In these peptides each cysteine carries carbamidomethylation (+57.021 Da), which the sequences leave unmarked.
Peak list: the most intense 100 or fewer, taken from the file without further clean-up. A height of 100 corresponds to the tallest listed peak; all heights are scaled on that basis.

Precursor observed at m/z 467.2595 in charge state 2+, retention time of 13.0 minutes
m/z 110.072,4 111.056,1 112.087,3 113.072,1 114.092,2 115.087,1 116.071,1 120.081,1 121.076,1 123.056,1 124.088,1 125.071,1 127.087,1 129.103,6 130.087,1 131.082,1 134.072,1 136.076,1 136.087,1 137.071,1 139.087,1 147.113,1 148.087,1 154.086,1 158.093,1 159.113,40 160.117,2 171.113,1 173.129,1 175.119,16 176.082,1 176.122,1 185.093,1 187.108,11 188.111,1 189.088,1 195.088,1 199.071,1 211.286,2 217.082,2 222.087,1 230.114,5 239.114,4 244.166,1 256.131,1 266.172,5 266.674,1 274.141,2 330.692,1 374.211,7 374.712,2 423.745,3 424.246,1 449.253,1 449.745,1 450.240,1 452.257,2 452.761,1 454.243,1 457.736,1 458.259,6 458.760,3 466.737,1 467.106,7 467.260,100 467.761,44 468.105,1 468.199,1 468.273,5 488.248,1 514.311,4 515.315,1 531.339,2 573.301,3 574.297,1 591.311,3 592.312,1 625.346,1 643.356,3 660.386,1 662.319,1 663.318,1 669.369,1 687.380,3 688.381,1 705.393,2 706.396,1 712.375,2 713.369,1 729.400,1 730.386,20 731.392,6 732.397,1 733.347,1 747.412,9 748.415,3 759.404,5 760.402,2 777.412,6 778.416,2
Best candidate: SVSESLRR, 0.99
PTMs: none | Theoretical neutral mass: 932.5039 Da | Precursor mass error: +0.5 ppm | Intensity explained: 75% | Bond coverage: 5 of 7 | Protein's organism: Homo sapiens | Stretches of unproven order: S5-R7
Identified fragments:
R-NH3 immonium 112.087
y1-NH3 158.093
a2 159.113
a2 M+1 160.117
y1 175.119
y1 M+1 176.122
b2 187.108
b2 M+1 188.111
SE-CO internal 189.088
SE-H2O internal 199.071
SE internal 217.082
b3-H2O 256.131
y4 2+ 266.172
y4 2+ M+1 266.674
b3 274.141
y5 2+ 330.692
y6 2+ 374.211
y6 2+ M+1 374.712
y7 2+ 423.745
y7 2+ M+1 424.246
precursor-H2O 2+ 458.259
precursor-H2O 2+ M+1 458.760
precursor 2+ 467.260
precursor 2+ M+1 467.761
y4-NH3 514.311
y4-NH3 M+1 515.315
y4 531.339
y5-NH3 643.356
y5 660.386
y6-H2O 729.400
y6-NH3 730.386
y6-NH3 M+1 731.392
y6-NH3 M+2 732.397
y6 747.412
y6 M+1 748.415
b7 759.404
b7 M+1 760.402

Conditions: Organism of origin: Homo sapiens. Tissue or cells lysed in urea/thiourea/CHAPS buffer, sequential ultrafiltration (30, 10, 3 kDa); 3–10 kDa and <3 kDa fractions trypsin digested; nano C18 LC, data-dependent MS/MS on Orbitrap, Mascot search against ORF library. The sample: extract: 3-10 kDa ultrafiltration fraction. The digesting enzyme was trypsin. MS used: Orbitrap Fusion Lumos.